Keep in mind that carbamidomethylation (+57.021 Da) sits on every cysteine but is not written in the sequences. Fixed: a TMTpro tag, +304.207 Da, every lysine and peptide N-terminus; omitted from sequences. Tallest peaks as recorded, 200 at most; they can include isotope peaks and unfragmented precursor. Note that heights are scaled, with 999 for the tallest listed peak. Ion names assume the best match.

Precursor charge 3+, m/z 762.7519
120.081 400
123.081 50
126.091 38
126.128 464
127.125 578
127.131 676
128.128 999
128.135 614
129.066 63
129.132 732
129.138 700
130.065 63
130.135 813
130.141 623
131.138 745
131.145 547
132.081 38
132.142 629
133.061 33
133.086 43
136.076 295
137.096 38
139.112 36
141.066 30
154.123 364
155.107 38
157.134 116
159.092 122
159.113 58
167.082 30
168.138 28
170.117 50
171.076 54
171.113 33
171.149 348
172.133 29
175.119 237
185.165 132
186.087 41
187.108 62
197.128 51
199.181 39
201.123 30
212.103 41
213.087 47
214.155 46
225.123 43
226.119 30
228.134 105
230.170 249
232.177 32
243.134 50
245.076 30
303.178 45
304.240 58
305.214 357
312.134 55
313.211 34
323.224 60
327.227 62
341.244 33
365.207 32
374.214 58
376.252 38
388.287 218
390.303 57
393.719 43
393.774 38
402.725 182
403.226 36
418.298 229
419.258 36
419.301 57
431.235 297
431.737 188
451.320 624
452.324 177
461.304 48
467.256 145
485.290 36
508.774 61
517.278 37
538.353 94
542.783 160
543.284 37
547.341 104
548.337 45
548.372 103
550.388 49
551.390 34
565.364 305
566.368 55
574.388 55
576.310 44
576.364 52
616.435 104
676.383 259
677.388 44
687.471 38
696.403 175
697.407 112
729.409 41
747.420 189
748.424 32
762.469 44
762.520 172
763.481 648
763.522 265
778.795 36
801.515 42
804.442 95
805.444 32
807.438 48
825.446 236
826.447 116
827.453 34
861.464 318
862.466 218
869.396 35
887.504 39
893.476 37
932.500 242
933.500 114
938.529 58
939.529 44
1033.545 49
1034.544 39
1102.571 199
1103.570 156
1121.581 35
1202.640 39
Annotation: 451.320 = y1 +K; 565.364 = y2 +N; 696.403 = y3 +M; 825.446 = y4 +E; 938.529 = y5 +I; 418.298 = b1 +L; 547.341 = b2 +E; 676.383 = b3 +E; 747.420 = b4 +A; 804.442 = b5 +G; 861.464 = b6 +G; 932.500 = b7 +A; 1033.545 = b8 +T; 548.337 = y2-17; 807.438 = y4-18; 729.409 = b4-18; 1102.571 = b9-18; 390.303 = a1; 186.087 = internal AGG; 305.214 = tag ion; 126.128 = tag reporter; 127.125 = tag reporter; 127.131 = tag reporter; 128.128 = tag reporter; 128.135 = tag reporter; 129.132 = tag reporter; 129.138 = tag reporter; 130.135 = tag reporter; 130.141 = tag reporter; 131.138 = tag reporter; 131.145 = tag reporter; 132.142 = tag reporter; 419.301 = b1 iso1; 452.324 = y1 iso1; 566.368 = y2 iso1; 677.388 = b3 iso1; 697.407 = y3 iso1; 748.424 = b4 iso1; 805.444 = b5 iso1; 826.447 = y4 iso1; 827.453 = y4 iso2; 862.466 = b6 iso1; 933.500 = b7 iso1; 939.529 = y5 iso1; 1034.544 = b8 iso1; 1103.570 = b9-18 iso1
Rank 1: LEEAGGATSVQIEMNK selected as M+1, probability 90%
Calculated mass: 2284.2230 Da; Explained intensity: 63%; Order taken from the database: S9-Q11

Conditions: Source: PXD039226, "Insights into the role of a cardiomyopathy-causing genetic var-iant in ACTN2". The origin of the sample is Mus musculus. Recorded for this sample: strain: C57BL/6J; material: embryonic heart ventricle; time: embryonic day 15.5; multiplexed genotypes: wild type and homozygous Actn2 p.Met228Thr (6 each). Proteins were cut into peptides with trypsin. These spectra were measured on Q Exactive HF.